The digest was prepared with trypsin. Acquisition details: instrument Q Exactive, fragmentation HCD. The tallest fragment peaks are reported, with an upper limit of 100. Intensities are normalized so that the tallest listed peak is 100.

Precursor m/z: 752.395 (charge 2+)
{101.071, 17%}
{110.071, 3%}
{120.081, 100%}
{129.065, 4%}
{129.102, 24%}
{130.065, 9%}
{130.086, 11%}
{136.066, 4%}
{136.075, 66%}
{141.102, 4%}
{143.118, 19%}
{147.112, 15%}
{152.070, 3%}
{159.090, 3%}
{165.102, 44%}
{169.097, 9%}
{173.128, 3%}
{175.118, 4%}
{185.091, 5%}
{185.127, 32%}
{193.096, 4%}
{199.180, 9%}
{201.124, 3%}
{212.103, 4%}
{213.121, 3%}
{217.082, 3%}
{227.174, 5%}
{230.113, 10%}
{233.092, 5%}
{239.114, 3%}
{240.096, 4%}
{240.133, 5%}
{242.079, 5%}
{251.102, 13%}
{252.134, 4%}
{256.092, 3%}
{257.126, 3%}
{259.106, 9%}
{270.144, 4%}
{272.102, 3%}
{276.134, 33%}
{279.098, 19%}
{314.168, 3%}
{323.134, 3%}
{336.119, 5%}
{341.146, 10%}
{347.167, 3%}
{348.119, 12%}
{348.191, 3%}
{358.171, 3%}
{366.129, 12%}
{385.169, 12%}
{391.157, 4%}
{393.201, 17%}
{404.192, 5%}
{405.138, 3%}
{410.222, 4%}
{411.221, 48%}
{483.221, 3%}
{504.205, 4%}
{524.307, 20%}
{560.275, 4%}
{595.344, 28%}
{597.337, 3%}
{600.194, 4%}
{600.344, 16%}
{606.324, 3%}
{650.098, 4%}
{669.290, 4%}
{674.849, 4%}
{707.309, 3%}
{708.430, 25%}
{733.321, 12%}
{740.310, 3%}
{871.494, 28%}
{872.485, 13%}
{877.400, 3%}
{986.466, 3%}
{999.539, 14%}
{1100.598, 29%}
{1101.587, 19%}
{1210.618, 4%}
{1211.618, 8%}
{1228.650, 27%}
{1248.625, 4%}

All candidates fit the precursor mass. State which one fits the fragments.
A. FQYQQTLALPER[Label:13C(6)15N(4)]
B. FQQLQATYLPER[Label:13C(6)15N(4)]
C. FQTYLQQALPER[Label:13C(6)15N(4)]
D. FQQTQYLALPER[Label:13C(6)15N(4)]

FQQTQYLALPER[Label:13C(6)15N(4)], labeled D.

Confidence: 99%
Ion assignments:
* 185.127 = y1
* 314.168 = y2
* 411.221 = y3
* 524.307 = y4
* 595.344 = y5
* 708.430 = y6
* 871.494 = y7
* 999.539 = y8
* 1100.598 = y9
* 1228.650 = y10
* 276.134 = b2
* 404.192 = b3
* 1211.618 = y10-NH3
* 606.324 = y10-NH3++
* 259.106 = b2-NH3
* 212.103 = int QT-H2O
* 230.113 = int QT
* 257.126 = int QQ
* 348.191 = int YLA
* 358.171 = int QQT
* 101.071 = immonium Q
* 120.081 = immonium F
* 136.075 = immonium Y